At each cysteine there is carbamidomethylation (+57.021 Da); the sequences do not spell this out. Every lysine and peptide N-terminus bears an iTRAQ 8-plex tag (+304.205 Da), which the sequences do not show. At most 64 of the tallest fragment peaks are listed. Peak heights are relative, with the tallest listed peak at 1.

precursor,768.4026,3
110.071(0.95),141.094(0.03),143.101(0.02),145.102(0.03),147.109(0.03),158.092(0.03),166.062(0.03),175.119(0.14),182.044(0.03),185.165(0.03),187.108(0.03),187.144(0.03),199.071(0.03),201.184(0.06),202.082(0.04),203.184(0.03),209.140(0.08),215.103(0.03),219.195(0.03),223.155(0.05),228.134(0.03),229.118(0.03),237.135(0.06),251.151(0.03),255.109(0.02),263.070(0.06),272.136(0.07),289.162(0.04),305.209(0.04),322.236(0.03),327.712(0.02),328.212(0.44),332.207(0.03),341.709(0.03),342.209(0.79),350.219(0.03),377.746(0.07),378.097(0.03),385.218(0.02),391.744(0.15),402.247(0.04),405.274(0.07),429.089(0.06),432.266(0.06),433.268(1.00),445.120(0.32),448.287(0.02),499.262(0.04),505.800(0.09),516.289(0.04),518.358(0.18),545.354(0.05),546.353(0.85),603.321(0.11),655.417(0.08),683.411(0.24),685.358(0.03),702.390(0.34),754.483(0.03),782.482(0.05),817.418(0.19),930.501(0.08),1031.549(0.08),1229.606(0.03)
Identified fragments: 175.119 = y1 +R, 289.162 = y2 +N, 402.247 = y3 +L, 516.289 = y4 +N, 603.321 = y5 +S, 702.390 = y6 +V, 817.418 = y7 +D, 930.501 = y8 +I, 1031.549 = y9 +T, 433.268 = b1 +Q, 546.353 = b2 +I, 683.411 = b3 +H, 342.209 = b3++, 782.482 = b4 +V, 391.744 = b4++, 448.287 = b5++ +I, 505.800 = b6++ +D, 158.092 = y1-NH3, 272.136 = y2-NH3, 385.218 = y3-NH3, 499.262 = y4-NH3, 685.358 = y6-NH3, 1229.606 = y11-CH4SO, 405.274 = a1, 518.358 = a2, 655.417 = a3, 754.483 = a4, 187.108 = internal-VS, 202.082 = internal-SN, 209.140 = internal-HV-CO, 215.103 = internal-DV, 223.155 = internal-IH-CO, 228.134 = internal-NL, 229.118 = internal-ID, 237.135 = internal-HV, 251.151 = internal-IH, 263.070 = internal-DM(+15.99), 350.219 = internal-IHV, 378.097 = internal-DM(+15.99)D, 110.071 = Imm-H, 305.209 = intact tag
Top candidate: QIHVIDM(+15.99)DTIDVSNLNR
Certainty: confident, 99%
Monoisotopic mass: 2302.1894 Da; Precursor error: -1.5 ppm; Explained intensity: 81%; Backbone bonds with an ion: 15 of 16; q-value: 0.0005; Protein: NEDD8-activating enzyme E1 catalytic subunit (Uba3, Q99MI7); Position in protein: 95-111; Measured neutral mass: 2302.186 Da

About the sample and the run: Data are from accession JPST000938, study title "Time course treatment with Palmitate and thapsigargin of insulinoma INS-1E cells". The sample is from Rattus rattus. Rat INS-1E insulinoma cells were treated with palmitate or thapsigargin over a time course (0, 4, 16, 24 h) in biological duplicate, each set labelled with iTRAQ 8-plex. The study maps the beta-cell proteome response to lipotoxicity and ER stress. Recorded for this sample: material: INS-1E insulinoma cells; strain: INS-1E. The proteins underwent trypsin digestion. Precursors were fragmented using HCD; instrument: LTQ Orbitrap Velos.